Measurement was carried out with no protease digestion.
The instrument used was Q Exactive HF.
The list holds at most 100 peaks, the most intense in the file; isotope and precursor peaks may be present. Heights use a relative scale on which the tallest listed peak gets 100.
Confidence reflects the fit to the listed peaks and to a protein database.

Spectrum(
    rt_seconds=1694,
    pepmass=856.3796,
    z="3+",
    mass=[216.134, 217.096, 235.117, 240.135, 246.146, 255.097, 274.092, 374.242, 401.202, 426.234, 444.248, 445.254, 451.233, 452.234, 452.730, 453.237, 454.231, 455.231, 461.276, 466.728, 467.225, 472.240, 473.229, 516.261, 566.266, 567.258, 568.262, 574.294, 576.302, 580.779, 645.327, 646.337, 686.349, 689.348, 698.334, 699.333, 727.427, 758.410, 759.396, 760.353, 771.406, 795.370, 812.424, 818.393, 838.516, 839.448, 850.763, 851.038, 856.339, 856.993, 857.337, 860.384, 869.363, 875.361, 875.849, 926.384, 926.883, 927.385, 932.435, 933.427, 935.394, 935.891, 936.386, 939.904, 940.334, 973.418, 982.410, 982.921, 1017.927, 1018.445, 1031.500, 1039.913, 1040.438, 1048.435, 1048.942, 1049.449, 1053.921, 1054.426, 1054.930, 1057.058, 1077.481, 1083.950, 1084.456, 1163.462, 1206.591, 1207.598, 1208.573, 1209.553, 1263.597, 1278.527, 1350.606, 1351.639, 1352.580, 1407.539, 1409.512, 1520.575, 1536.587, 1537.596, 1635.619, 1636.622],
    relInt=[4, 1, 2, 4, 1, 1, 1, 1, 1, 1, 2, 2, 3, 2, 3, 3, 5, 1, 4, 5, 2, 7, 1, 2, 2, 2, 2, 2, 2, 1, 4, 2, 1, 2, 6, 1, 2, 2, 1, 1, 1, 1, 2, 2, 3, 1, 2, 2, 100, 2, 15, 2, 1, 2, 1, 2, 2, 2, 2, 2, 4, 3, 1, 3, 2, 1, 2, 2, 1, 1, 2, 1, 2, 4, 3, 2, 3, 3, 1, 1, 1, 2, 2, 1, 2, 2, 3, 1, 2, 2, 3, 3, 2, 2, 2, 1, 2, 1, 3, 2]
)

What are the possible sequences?
(+42.01)-TEKAPEPHVEEDDDDELDSKLN
Match probability: 99%

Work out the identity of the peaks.
y2 (246.15), b2-H2O (255.10), y3 (374.24), b3 (401.20), internal EKAP (426.23), y4-NH3 (444.25), b4-H2O (454.23), b4-H2O+i (455.23), y4 (461.28), b8^2 (466.73), b8^2+i (467.23), b4 (472.24), b9^2 (516.26), y5 (576.30), b10^2 (580.78), b6 (698.33), b6+i (699.33), b7 (795.37), b15^2 (875.36), y16-H2O^2 (926.38), y16-H2O^2+i (926.88), y16-H2O^2+2i (927.39), b8 (932.44), y16^2 (935.39), y16^2+i (935.89), y16^2+2i (936.39), b9 (1031.50), y18-NH3^2 (1039.91), y18^2 (1048.44), y18^2+i (1048.94), y18^2+2i (1049.45), b18^2 (1053.92), b18^2+i (1054.43), b18^2+2i (1054.93), y19^2 (1083.95), y19^2+i (1084.46), y11 (1278.53), y13 (1536.59), y13+i (1537.60)

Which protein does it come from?
Rho GDP-dissociation inhibitor 2 (ARHGDIB, P52566), residues 2 to 23.

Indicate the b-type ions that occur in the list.
b3, b4, b6, b7, b8, b9, b10, b15 and b18.

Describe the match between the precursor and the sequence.
Against the calculated m/z of 856.3804, the error is -1.0 ppm.

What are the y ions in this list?
y2, y3, y4, y5, y11, y13, y16, y18 and y19.